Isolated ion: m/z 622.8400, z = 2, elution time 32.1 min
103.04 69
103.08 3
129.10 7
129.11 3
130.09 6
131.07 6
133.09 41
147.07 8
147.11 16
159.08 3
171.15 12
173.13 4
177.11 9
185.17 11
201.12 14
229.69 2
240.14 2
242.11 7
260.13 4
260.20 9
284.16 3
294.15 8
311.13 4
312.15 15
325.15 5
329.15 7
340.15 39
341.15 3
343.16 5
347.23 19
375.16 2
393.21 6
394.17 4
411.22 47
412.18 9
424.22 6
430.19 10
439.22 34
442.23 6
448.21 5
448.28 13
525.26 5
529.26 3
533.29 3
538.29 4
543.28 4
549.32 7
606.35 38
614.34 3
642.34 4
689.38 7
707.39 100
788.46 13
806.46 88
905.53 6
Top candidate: [Gln->pyro-Glu]-QDLVVTGTTSIK
Probability correct: 99%
Modified residues: cyclisation to pyroglutamate on the N-terminus
Molecular formula: C54H93N13O20
Calculated monoisotopic mass: 1243.6660 Da
Precursor error: -0.4 ppm
Precursor neutral mass: 1243.665 Da
Stretches of unproven order: Q1-L3
Annotation: 147.11 = y1 | 260.20 = y2 | 347.23 = y3 | 448.28 = y4 | 549.32 = y5 | 606.35 = y6 | 707.39 = y7 | 806.46 = y8 | 905.53 = y9 | 340.15 = b3 | 439.22 = b4 | 538.29 = b5 | 129.10 = y1-H2O | 130.09 = y1-NH3 | 689.38 = y7-H2O | 788.46 = y8-H2O | 312.15 = a3 | 411.22 = a4 | 159.08 = int. TG | 173.13 = int. VT-CO | 201.12 = int. VT | 242.11 = int. TGT-H2O | 260.13 = int. TGT

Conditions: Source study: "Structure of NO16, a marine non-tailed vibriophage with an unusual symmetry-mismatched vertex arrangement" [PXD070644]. The study's record names Vibrio anguillarum and Elsinorevirus NO16. The sample: strain: NO16; material: purified virions; extract: S-Trap trypsin digestion; genome: MH730557. Digestion enzyme: trypsin. Instrument and fragmentation method: Orbitrap Exploris 240, HCD.